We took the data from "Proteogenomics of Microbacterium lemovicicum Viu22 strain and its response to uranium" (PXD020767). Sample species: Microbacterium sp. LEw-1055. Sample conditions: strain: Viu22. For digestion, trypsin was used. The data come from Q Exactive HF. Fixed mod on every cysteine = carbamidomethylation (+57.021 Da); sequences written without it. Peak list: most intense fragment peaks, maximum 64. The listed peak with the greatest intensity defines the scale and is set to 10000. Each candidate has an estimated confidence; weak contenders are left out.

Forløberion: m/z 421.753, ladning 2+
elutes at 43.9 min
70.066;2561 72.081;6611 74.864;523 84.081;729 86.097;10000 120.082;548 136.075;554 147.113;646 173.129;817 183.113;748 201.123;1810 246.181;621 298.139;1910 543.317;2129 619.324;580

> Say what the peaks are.
147.113	y1 +K
246.181	y2 +V
543.317	y5 +PAE
201.123	b2 +IS
183.113	b2-H2O
173.129	a2
298.139	int(PAE)
70.066	immonium P
72.081	immonium V
84.081	immonium K-NH3
86.097	immonium L/I

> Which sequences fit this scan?
ISVPAEVK, confident, 99%